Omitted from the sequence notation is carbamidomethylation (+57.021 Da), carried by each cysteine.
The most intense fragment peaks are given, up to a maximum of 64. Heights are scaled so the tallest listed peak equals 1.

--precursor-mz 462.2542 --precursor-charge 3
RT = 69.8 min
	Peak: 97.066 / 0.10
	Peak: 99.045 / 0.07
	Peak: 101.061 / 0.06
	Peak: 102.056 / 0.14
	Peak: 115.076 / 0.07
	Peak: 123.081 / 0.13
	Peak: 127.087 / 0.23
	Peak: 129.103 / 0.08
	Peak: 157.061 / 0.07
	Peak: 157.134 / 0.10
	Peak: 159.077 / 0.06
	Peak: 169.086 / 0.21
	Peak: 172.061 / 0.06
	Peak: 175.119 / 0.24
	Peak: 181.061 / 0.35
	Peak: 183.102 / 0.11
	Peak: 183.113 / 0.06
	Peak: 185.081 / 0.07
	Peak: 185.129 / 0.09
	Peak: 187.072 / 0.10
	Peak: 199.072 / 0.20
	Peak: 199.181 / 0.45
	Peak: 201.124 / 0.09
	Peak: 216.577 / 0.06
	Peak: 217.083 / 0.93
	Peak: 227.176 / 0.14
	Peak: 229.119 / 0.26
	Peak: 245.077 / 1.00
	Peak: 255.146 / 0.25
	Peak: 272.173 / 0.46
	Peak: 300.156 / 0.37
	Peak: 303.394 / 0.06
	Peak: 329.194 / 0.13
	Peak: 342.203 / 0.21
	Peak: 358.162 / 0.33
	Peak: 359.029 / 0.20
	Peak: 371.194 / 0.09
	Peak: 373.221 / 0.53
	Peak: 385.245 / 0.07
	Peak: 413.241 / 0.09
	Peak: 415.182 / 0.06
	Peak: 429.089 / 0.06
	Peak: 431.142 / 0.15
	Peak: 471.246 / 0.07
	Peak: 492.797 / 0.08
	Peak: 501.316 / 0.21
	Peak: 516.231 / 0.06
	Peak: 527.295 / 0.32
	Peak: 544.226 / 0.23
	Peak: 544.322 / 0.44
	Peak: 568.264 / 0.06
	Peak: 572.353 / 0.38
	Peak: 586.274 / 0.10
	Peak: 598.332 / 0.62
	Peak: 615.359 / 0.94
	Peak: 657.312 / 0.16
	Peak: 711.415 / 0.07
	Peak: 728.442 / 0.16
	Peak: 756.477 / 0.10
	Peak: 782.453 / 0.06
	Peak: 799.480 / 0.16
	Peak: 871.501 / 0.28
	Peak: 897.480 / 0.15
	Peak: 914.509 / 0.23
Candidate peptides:
- DEIIDALAK(carb)TPR (confidence 90%)
Precursor error: +3.6 ppm
Backbone bonds with an ion: 10 of 11
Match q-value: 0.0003
Protein: Glyceraldehyde-3-phosphate dehydrogenase (gap, Q6M0E6)
Organism: Methanococcus maripaludis
Measured neutral mass: 1383.741 Da
Order taken from the database: D1-E2
Assignments:
  175.119 y1
  272.173 y2
  373.221 y3
  544.322 y4
  615.359 y5
  728.442 y6
  799.480 y7
  914.509 y8
  245.077 b2
  358.162 b3
  471.246 b4
  586.274 b5
  657.312 b6
  255.146 y2-NH3
  527.295 y4-NH3
  598.332 y5-NH3
  711.415 y6-NH3
  782.453 y7-NH3
  897.480 y8-NH3
  568.264 b5-H2O
  217.083 a2
  157.134 internal-AL-CO
  159.077 internal-DA-CO
  185.129 internal-AL
  187.072 internal-DA
  199.181 internal-II-CO
  201.124 internal-ID-CO
  227.176 internal-II
  229.119 internal-ID
  300.156 internal-IDA
  342.203 internal-IID
  371.194 internal-DALA
  413.241 internal-IIDA
  102.056 imm(E)

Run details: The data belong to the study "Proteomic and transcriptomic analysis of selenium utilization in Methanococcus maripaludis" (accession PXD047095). The sample material stems from Methanococcus maripaludis. Proteolytic enzyme: trypsin. Instrument = Q Exactive; fragmentation = HCD.